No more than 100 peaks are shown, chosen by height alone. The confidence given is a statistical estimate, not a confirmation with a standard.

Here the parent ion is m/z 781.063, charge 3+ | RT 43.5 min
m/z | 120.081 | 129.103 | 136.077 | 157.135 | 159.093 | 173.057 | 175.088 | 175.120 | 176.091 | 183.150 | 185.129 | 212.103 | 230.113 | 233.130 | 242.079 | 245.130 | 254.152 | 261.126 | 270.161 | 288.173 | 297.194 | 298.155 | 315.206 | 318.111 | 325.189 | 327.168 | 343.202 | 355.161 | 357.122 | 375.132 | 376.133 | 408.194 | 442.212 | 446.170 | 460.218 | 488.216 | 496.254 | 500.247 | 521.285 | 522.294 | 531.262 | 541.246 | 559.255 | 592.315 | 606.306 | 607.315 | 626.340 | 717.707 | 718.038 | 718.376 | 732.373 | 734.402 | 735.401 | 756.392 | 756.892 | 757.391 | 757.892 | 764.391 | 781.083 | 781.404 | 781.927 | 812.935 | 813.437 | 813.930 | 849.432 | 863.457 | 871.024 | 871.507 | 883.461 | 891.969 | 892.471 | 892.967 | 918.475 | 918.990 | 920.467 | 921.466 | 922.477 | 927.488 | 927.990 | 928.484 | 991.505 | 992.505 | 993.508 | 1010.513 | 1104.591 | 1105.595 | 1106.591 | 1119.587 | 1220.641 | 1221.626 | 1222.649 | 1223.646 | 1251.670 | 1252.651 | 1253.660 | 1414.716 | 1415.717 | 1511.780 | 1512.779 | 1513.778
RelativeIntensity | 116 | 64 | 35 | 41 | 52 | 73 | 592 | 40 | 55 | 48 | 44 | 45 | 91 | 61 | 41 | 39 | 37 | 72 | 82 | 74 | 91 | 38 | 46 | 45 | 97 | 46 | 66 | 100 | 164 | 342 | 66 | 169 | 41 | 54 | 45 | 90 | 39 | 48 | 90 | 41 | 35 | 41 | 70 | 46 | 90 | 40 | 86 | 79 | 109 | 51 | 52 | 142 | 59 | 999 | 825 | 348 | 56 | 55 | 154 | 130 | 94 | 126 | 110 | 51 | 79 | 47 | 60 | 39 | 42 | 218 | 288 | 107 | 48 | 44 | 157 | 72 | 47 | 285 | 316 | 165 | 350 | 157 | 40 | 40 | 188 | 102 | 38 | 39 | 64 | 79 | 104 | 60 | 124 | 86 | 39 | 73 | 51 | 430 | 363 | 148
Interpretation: GDW[+15.9949]IAGTIPYFIAADKGGMVSR, probability 90%
Formula: C106H161N27O31S
Calculated monoisotopic mass: 2340.1573 Da
Bond coverage: 16 of 21
Protein: Uncharacterized protein (C3Y92_01315, A0A4P6HLI5)
Position in protein: 36-57
Annotation: 120.081 [immonium F], 136.077 [immonium Y], 157.135 [internal IA-CO], 159.093 [immonium W], 173.057 [b2], 175.120 [y1], 185.129 [internal IA], 212.103 [internal AGT-H2O], 230.113 [internal AGT], 233.130 [internal PY-CO], 261.126 [internal PY], 318.111 [internal DW[+15.9949]], 343.202 [internal IAGT], 357.122 [b3-H2O], 375.132 [b3], 376.133 [b3 isotope], 408.194 [internal PYF], 460.218 [a4], 488.216 [b4], 496.254 [y10 2+], 531.262 [a5], 541.246 [b5-H2O], 559.255 [b5], 592.315 [internal PYFIA], 606.306 [y6], 607.315 [y6 isotope], 626.340 [y12 2+], 734.402 [y7], 735.401 [y7 isotope], 756.392 [y14 2+], 756.892 [y14 2+ isotope], 757.391 [y14 2+ 2nd isotope], 757.892 [y14 2+ 3rd isotope], 812.935 [y15 2+], 813.437 [y15 2+ isotope], 849.432 [y8], 863.457 [y16 2+], 883.461 [y17-NH3 2+], 891.969 [y17 2+], 892.471 [y17 2+ isotope], 892.967 [y17 2+ 2nd isotope], 918.475 [y18-H2O 2+], 920.467 [y9], 921.466 [y9 isotope], 922.477 [y9 2nd isotope], 927.488 [y18 2+], 927.990 [y18 2+ isotope], 928.484 [y18 2+ 2nd isotope], 991.505 [y10], 992.505 [y10 isotope], 993.508 [y10 2nd isotope], 1104.591 [y11], 1105.595 [y11 isotope], 1106.591 [y11 2nd isotope], 1251.670 [y12], 1414.716 [y13], 1415.717 [y13 isotope], 1511.780 [y14], 1512.779 [y14 isotope], 1513.778 [y14 2nd isotope]

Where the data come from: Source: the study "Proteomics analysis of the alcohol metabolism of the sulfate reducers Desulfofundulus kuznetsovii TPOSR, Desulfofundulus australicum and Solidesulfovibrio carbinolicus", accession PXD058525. The peptides come from proteins digested with trypsin. Precursors were fragmented using HCD; instrument: Orbitrap Exploris 480.